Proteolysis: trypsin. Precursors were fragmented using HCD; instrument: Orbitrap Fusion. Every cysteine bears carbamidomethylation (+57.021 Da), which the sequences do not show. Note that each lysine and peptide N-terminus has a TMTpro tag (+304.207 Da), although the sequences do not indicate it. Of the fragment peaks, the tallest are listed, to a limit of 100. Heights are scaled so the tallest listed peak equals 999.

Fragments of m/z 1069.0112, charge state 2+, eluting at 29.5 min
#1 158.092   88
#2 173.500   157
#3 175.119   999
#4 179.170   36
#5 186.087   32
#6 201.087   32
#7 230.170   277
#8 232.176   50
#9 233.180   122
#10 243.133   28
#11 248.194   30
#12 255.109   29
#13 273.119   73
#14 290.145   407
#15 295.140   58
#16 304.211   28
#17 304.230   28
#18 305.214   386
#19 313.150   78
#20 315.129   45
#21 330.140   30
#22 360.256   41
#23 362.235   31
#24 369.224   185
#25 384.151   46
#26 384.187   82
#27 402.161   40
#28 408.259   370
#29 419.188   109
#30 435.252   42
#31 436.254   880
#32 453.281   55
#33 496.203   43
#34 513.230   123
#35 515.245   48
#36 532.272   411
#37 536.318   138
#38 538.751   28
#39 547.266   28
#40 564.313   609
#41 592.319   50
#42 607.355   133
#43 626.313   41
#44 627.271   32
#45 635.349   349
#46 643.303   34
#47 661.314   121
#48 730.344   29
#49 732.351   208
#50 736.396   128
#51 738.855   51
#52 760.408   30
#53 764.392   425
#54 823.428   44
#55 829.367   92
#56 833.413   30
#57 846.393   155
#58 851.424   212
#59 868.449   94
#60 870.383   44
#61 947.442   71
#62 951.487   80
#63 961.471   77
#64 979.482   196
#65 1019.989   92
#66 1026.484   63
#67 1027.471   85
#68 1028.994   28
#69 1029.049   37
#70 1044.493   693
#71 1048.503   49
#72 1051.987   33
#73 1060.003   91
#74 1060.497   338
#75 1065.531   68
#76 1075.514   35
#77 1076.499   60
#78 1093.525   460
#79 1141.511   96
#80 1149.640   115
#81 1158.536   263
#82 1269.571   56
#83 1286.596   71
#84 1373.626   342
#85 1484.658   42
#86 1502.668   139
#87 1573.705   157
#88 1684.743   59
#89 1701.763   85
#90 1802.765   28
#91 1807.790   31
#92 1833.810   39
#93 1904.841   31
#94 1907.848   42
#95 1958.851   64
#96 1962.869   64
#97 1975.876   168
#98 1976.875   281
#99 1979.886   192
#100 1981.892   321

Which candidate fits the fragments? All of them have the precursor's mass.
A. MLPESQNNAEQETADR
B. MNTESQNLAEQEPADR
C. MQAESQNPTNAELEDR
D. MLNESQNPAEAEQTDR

Option C.

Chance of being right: 0.99
Assignments: 158.092 = y1-NH3, 175.119 = y1, 186.087 = int. NA, 201.087 = int. AE, 243.133 = int. EL, 273.119 = y2-NH3, 290.145 = y2, 295.140 = int. NPT-H2O, 305.214 = cleaved tag, 313.150 = int. NPT, 315.129 = int. NAE, 330.140 = int. SQN, 384.187 = int. PTNA, 402.161 = y3-NH3, 408.259 = a1, 419.188 = y3, 436.254 = b1, 513.230 = int. PTNAE, 515.245 = y4-NH3, 532.272 = y4, 536.318 = a2, 564.313 = b2, 607.355 = a3, 626.313 = int. PTNAEL, 635.349 = b3, 643.303 = y5-H2O, 661.314 = y5, 732.351 = y6, 736.396 = a4, 764.392 = b4, 823.428 = a5, 829.367 = y7-NH3, 833.413 = b5-H2O, 846.393 = y7, 851.424 = b5, 947.442 = y8, 951.487 = a6, 961.471 = b6-H2O, 979.482 = b6, 1026.484 = y9-H2O, 1027.471 = y9-NH3, 1044.493 = y9, 1060.003 = p-H2O^2, 1060.497 = p-NH3^2, 1065.531 = a7, 1075.514 = b7-H2O, 1076.499 = b7-NH3, 1093.525 = b7, 1141.511 = y10-NH3, 1158.536 = y10, 1269.571 = y11-NH3, 1286.596 = y11, 1373.626 = y12, 1484.658 = y13-H2O, 1502.668 = y13, 1573.705 = y14, 1684.743 = y15-NH3, 1701.763 = y15